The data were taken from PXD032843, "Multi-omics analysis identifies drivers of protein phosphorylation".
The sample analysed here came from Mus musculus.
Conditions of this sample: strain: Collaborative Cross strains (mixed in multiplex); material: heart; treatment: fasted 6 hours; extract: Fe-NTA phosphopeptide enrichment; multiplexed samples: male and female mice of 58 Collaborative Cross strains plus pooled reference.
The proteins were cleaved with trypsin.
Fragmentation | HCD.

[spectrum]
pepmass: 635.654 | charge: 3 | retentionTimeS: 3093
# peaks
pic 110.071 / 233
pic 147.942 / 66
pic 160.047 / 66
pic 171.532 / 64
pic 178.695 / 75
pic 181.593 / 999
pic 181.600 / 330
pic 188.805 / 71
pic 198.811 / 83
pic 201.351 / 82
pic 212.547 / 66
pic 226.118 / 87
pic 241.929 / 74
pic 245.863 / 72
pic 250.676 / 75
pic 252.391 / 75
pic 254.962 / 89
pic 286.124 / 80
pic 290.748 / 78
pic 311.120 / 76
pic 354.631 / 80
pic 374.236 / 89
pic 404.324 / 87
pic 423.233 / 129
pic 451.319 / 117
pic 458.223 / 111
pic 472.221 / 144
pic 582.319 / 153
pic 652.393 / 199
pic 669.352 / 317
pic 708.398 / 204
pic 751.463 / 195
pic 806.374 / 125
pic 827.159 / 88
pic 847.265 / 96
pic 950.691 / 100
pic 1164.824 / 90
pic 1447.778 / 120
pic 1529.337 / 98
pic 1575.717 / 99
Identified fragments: y1 +K[TMTpro] at 451.319 | y3 +SN at 652.393 | y4 +V at 751.463 | b1 +[TMTpro]-S[Phospho] at 472.221 | b5-H3PO4 at 806.374 | immonium H at 110.071
Best match: [TMTpro]-S[Phospho]PS[Phospho]PAHIVSNK[TMTpro] (prob. 0.99)
Modified residues: a TMTpro tag on the N-terminus, phosphorylation on S1, phosphorylation on S3 and a TMTpro tag on K11
Molecular formula: C65[13C]14H133N17[15N]4O28P2
Explained intensity: 18%
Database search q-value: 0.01
From protein: Transcription factor 7-like 2 (Tcf7l2, Q924A0)
Organism: Mus musculus
Precursor neutral mass: 1903.940 Da
Order not fixed by the main ion series: P2-I7, S9-N10